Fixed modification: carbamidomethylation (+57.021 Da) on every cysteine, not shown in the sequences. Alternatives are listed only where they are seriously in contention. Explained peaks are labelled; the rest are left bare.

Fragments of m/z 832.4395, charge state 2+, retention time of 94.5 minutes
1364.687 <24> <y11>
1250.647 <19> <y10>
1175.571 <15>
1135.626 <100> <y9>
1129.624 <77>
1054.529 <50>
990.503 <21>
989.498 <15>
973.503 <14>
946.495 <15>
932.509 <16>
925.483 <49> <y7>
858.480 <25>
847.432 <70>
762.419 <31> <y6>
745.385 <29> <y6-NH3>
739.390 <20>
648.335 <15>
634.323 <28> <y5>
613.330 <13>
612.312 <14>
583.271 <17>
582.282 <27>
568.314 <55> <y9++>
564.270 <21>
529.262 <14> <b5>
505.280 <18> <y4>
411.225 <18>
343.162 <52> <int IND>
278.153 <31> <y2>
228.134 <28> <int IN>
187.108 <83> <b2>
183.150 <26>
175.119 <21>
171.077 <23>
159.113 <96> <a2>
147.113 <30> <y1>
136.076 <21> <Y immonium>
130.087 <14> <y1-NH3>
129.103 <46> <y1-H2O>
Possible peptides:
  SVINDPIYKENIMK 99%
Modifications: none | Theoretical neutral mass: 1662.8651 Da | Precursor mass error: -0.4 ppm | Explained intensity: 59% | Source protein: UDP-glucuronosyltransferase 2B17 (UGT2B17, O75795) | Species: Homo sapiens | Stretches of unproven order: S1-V2, P6-I7, N11-I12

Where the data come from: The sample derives from Homo sapiens. Sample conditions: material: colon mucosa biopsy; clinical group: rheumatoid arthritis, gastrointestinal healthy; method: label-free LC-MS/MS, Q Exactive Plus, positive DDA. Digestion protease: trypsin. Fragmentation | HCD.